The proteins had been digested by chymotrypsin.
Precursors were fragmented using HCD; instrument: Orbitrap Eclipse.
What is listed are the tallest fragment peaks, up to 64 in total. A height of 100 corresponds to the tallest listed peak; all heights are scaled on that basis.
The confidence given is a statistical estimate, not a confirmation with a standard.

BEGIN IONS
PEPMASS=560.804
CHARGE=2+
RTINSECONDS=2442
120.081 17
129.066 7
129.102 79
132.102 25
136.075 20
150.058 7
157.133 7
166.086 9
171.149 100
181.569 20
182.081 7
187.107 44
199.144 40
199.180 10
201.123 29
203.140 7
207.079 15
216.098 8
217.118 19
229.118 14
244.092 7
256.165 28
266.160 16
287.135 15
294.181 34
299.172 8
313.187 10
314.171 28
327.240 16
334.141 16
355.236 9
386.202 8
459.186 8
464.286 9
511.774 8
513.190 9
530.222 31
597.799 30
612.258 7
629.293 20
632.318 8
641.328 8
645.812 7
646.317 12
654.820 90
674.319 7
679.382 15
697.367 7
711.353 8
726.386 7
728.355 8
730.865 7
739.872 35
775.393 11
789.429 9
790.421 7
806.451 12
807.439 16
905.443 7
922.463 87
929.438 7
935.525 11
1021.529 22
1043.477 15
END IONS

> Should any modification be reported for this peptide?
No modifications to list.

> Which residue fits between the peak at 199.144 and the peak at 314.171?
The spacing comes out at 115.027. That corresponds to aspartate (D), residue mass 115.027.

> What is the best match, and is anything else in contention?
VVDQSQAVKF - high

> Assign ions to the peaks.
120.081 → imm. F
166.086 → y1
171.149 → a2
199.144 → b2
287.135 → int. SQA
294.181 → y2
299.172 → int. QAV
314.171 → b3
386.202 → int. SQAV
459.186 → int. DQSQ
464.286 → y4
679.382 → y6
728.355 → b7
789.429 → y7-H2O
807.439 → y7
905.443 → y8-NH3
922.463 → y8
1021.529 → y9